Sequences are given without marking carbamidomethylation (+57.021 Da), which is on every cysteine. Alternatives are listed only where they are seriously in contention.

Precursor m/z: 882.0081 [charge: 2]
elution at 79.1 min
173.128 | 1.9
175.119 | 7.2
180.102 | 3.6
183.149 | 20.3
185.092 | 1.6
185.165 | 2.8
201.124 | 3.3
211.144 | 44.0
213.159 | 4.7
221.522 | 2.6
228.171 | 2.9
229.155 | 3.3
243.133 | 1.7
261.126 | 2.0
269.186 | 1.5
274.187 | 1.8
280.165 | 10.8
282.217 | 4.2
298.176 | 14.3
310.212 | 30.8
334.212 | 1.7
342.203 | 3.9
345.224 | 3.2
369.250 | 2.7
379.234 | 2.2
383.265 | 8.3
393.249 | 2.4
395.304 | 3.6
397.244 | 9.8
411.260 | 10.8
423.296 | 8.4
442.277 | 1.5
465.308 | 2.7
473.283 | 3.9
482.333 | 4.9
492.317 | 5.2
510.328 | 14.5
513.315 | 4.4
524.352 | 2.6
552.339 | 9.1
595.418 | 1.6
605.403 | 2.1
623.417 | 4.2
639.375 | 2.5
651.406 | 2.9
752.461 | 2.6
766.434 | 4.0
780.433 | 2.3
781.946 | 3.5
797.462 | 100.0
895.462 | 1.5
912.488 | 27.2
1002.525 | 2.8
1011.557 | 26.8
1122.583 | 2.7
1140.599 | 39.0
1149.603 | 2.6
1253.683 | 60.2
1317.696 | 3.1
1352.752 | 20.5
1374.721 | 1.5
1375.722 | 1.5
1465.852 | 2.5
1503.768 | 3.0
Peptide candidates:
* LSPLVLEVDPNIQAVR | confident, 99%
Modifications: none
Explained intensity: 89%
Protein: Keratin, type II cytoskeletal 8 (KRT8, P05787)
Position in protein: 73-88
Taxon: Homo sapiens
Order not fixed by the main ion series: L1-S2, P10-I12
Interpreted peaks: {"797.462": "y7+", "1253.683": "y11+", "211.144": "internal PL", "1140.599": "y10+", "310.212": "internal PLV", "912.488": "y8+", "1011.557": "y9+", "1352.752": "y12+", "183.149": "internal PL-CO", "510.328": "b5+", "298.176": "b3+", "280.165": "b3-H2O+", "411.260": "b4+", "397.244": "internal SPLV", "552.339": "internal PLVLE", "423.296": "internal PLVL", "383.265": "a4+", "175.119": "y1+", "492.317": "b5-H2O+", "482.333": "a5+", "213.159": "internal LV", "623.417": "b6+", "342.203": "internal VLE", "473.283": "y4+", "781.946": "y14++", "201.124": "b2+", "345.224": "y3+", "651.406": "internal PLVLEV", "185.165": "internal LV-CO", "1122.583": "y10-H2O+", "752.461": "b7+", "393.249": "b4-H2O+", "780.433": "y7-NH3+", "605.403": "b6-H2O+", "173.128": "a2+", "274.187": "y2+", "243.133": "internal LE", "185.092": "internal SP", "595.418": "a6+", "895.462": "y8-NH3+"}

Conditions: The specimen is from Homo sapiens. Conditions of this sample: material: liver tissue; method: LC-MS/MS, Q Exactive HF. Frag. method: HCD.